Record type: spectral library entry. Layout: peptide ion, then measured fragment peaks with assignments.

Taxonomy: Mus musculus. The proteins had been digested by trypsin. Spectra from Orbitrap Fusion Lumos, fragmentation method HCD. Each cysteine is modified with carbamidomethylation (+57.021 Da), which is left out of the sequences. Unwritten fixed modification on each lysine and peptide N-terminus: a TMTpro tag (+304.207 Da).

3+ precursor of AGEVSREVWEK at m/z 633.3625
136.076	66	?
149.137	32	?
149.147	71	?
149.157	43	?
159.092	54	imm W
175.118	33	?
178.259	68	?
230.171	180	?
232.176	29	?
305.215	107	whole tag
376.252	86	b1
388.289	44	?
451.321	205	y1
452.762	32	b6(2+)
534.322	59	a3
562.314	93	b3
580.364	127	y2
661.387	85	b4
668.883	34	y8(2+)
669.382	49	y8(2+) isotope
724.376	49	b10(2+)
724.882	78	y9-NH3(2+)
733.385	69	?
733.888	107	?
762.416	59	?
766.446	102	y3
791.449	31	?
797.434	29	?
797.939	42	?
833.950	29	?
834.956	64	?
835.458	110	?
860.960	48	?
861.462	70	?
862.462	98	?
865.523	37	?
869.469	223	?
869.970	674	?
870.473	803	?
870.975	999	?
884.471	77	?
886.979	35	?
887.484	44	b6-NH3
1016.533	41	b7-NH3
1017.539	42	b7-NH3 isotope
1109.630	37	?
1115.606	30	b8-NH3
1116.608	34	b8-NH3 isotope
1511.779	35	?
1513.782	29	?
1564.792	32	?
1565.792	45	?
1571.810	29	?
1577.798	81	?
1578.796	157	?
1581.813	192	?
1582.816	251	?
1585.827	89	?
1586.822	94	?
1587.835	140	?
1607.793	30	?
1609.795	46	?
1610.809	59	?
1617.845	36	?
Confidence: secure